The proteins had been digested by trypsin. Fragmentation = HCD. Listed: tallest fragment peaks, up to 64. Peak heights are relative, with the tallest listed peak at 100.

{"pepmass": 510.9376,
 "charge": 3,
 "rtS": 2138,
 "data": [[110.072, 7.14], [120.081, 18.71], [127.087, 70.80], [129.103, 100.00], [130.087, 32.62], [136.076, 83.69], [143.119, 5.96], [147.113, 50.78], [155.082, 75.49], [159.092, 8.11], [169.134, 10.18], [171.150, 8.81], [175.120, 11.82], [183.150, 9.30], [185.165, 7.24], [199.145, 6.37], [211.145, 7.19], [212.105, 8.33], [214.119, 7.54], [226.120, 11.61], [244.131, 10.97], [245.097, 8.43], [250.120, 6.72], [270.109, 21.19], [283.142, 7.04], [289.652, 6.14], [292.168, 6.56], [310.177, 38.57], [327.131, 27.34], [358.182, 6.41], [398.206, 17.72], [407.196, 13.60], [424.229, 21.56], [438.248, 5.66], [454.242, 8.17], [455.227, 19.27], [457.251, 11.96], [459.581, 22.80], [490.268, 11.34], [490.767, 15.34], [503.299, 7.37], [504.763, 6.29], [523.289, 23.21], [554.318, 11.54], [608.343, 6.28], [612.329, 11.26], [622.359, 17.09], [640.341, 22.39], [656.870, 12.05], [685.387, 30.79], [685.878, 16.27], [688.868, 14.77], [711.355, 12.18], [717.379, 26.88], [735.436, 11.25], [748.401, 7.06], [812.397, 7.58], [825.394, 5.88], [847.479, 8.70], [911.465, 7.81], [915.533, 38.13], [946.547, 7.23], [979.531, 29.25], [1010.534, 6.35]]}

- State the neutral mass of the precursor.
  1529.791 Da = 3 × (m/z − 1.00728).

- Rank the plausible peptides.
  #1 PGPGDKPM(ox)IVVNYK	good

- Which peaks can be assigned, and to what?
  127.087	a2
129.103	y1-18
130.087	y1-17
136.076	imm(Y)
147.113	y1
155.082	b2
171.150	int. VV-28
199.145	int. VV
212.105	int. GPG
214.119	int. VN
244.131	int. DK
245.097	int. PM(ox)
270.109	int. PGD
292.168	y2-18
310.177	y2
327.131	int. GPGD
358.182	int. PM(ox)I
398.206	int. PGDK
407.196	y3-17
455.227	b9^2
457.251	int. PM(ox)IV
459.581	y12^3
490.268	y8^2
504.763	b10^2
523.289	y4
554.318	y9^2
608.343	y11-64^2
622.359	y5
640.341	y11^2
656.870	y12-64^2
688.868	y12^2
717.379	y13^2
735.436	y6
915.533	y8-64
979.531	y8